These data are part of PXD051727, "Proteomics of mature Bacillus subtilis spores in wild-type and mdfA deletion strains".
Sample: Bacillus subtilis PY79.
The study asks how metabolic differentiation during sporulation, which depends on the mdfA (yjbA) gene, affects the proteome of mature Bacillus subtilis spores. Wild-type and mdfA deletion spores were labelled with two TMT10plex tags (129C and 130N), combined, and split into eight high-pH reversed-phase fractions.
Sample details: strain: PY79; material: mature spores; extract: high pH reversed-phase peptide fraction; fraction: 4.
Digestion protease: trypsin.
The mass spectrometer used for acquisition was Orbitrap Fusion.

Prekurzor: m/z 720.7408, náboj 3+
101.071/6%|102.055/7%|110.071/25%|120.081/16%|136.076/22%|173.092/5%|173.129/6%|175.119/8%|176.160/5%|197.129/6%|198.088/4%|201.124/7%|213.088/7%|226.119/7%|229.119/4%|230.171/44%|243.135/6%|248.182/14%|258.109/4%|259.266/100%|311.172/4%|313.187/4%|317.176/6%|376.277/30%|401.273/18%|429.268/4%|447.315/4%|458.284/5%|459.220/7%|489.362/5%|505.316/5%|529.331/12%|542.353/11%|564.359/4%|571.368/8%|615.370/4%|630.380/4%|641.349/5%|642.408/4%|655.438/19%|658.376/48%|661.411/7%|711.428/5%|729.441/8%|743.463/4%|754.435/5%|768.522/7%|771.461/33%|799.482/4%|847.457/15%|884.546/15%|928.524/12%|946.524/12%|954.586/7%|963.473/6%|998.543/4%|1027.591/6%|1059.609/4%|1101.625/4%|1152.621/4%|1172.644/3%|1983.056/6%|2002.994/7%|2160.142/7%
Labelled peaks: 175.119 (y1 +R), 847.457 (y7), 946.524 (y8 +V), 1059.609 (y9 +I), 429.268 (b2 +(tmt)-AQ), 542.353 (b3 +L), 655.438 (b4 +L), 768.522 (b5 +I), 954.586 (b7 +EG), 1101.625 (b8 +M(ox)), 401.273 (a2), 101.071 (Imm-Q), 102.055 (Imm-E), 230.171 (tag ion)
Likeliest peptide: (tmt)-AQLLIEGM(ox)IVSLETIER, very strong
Elemental formula: C92[13C]4H167N22[15N]O30S | Monoisotopic mass: 2159.2074 Da | Error: -3.2 ppm | Matched intensity: 24% | Backbone bonds with an ion: 9 of 16 | Species: Bacillus subtilis | Neutral mass: 2159.201 Da | Order not fixed by the main ion series: A1-Q2, E6-G7, S11-E16